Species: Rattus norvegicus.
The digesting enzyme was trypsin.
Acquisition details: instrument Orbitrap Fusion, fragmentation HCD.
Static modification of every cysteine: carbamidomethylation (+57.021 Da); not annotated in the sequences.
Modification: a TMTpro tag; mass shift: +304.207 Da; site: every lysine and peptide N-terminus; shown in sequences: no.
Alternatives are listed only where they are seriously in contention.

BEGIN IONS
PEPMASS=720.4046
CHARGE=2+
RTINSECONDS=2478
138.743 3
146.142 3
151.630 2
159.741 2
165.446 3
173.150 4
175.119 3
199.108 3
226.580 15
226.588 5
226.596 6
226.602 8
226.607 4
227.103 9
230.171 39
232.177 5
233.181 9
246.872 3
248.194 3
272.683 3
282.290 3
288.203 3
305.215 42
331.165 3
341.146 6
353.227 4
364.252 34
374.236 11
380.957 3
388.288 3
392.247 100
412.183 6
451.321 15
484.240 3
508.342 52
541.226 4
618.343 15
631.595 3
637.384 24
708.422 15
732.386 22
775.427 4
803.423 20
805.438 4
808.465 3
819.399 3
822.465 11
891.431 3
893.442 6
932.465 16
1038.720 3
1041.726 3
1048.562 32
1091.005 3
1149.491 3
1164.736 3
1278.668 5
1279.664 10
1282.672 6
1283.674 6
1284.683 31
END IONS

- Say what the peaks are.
  199.108,internal PE-CO
227.103,internal PE
305.215,cleaved tag
341.146,internal PEN
364.252,a1
392.247,b1
412.183,internal PENA
451.321,y1
508.342,y2
541.226,internal PENAE
618.343,b3
637.384,y3
708.422,y4
732.386,b4
775.427,a5
803.423,b5
805.438,y5-NH3
822.465,y5
932.465,b6
1048.562,y7

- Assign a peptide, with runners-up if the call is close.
  * SPENAEGK	0.99

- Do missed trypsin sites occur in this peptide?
  Count: 0.